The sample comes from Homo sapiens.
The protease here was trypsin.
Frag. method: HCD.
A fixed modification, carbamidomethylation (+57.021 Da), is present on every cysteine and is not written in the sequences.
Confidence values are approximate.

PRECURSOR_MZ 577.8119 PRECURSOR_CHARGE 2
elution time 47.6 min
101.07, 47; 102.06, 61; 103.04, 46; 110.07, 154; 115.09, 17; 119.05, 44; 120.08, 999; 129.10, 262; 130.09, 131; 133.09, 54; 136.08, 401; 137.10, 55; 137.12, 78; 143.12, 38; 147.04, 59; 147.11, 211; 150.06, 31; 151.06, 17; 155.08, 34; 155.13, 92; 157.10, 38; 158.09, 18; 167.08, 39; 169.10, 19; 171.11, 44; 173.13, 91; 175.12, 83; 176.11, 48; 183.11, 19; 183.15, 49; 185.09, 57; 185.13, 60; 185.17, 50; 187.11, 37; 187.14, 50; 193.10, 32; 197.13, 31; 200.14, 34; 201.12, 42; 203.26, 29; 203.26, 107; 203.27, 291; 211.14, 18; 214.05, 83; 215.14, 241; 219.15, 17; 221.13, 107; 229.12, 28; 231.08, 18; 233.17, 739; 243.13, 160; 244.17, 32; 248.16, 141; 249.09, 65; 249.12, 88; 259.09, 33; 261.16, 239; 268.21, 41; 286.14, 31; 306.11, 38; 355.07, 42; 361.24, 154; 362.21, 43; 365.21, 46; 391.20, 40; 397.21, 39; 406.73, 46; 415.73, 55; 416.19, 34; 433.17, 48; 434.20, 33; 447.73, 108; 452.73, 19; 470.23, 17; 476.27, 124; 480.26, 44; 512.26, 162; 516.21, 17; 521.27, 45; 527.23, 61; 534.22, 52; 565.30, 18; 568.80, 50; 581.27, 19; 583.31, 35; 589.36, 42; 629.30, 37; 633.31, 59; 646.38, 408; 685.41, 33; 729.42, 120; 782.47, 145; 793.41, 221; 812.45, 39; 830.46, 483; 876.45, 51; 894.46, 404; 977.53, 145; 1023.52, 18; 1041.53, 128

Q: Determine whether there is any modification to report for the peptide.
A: Yes, report oxidation on M4.

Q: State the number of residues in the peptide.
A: Peptide length = 10 residues.

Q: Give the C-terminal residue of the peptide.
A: K = lysine.

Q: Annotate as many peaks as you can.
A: 147.11 is y1 +K, 248.16 is y2 +T, 361.24 is y3 +L, 476.27 is y4 +D, 589.36 is y5 +I, 646.38 is y6 +G, 793.41 is y7 +M(+15.99), 397.21 is y7^2, 894.46 is y8 +T, 447.73 is y8^2, 1041.53 is y9 +F, 521.27 is y9^2, 261.16 is b2 +IF, 362.21 is b3 +T, 129.10 is y1-18, 130.09 is y1-17, 729.42 is y7-64, 365.21 is y7-64^2, 830.46 is y8-64, 876.45 is y8-18, 415.73 is y8-64^2, 977.53 is y9-64, 1023.52 is y9-18, 512.26 is y9-18^2, 233.17 is a2, 568.80 is parent-18^2, 143.12 is int. GI-28, 171.11 is int. GI, 187.14 is int. LT-28, 197.13 is int. LT-18, 201.12 is int. ID-28, 215.14 is int. LT, 221.13 is int. FT-28, 229.12 is int. ID, 231.08 is int. TM(+15.99)-18, 249.09 is int. TM(+15.99), 249.12 is int. FT, 286.14 is int. GID, 306.11 is int. TM(+15.99)G, 433.17 is int. M(+15.99)GID, 120.08 is immonium F

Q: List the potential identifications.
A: IFTM(+15.99)GIDLTK
Confidence in the match: 99%

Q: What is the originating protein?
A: DNA-directed RNA polymerase I subunit RPA2 (POLR1B, Q9H9Y6), residues 419 to 428.

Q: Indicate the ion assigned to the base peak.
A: m/z 120.08 is assigned as immonium F, that is, the immonium ion of phenylalanine.

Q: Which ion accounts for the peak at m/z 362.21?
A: The annotation at m/z 362.21 is b3, which stands for the first 3 residues (IFT), charge 1+.